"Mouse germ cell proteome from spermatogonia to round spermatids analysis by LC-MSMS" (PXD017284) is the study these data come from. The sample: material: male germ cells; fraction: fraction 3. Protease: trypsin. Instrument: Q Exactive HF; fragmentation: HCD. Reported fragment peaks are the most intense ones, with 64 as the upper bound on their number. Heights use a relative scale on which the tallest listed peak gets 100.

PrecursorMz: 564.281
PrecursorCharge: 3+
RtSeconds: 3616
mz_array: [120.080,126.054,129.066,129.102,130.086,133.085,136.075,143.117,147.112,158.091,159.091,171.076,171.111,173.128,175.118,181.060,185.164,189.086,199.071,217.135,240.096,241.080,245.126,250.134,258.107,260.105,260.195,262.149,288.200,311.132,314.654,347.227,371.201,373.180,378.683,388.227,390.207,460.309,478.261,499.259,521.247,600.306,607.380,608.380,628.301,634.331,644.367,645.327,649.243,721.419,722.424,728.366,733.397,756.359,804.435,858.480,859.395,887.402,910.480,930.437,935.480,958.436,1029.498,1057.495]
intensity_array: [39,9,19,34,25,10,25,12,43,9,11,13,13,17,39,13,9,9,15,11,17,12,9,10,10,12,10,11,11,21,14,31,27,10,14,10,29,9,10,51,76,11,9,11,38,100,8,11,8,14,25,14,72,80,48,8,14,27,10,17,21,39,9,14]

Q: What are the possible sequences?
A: RDVQEQMAVLMQSR (0.99)

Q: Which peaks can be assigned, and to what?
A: 175.12 y1, 262.15 y2, 390.21 y3, 521.25 y4, 634.33 y5, 733.40 y6, 804.44 y7, 935.48 y8, 371.20 b3, 499.26 b4, 250.13 b4++, 628.30 b5, 314.65 b5++, 756.36 b6, 378.68 b6++, 887.40 b7, 958.44 b8, 1057.50 b9, 158.09 y1-NH3, 245.13 y2-NH3, 373.18 y3-NH3, 600.31 a5, 728.37 a6, 930.44 a8, 143.12 int AV-CO, 171.11 int AV, 240.10 int QE-H2O, 258.11 int QE, 260.11 int QM
Probable second peptide in the scan: ESGMNFISIK, 2+, precursor 563.28. Ions: 147.11 y1, 260.20 y2, 347.23 y3, 460.31 y4, 607.38 y5, 721.42 y6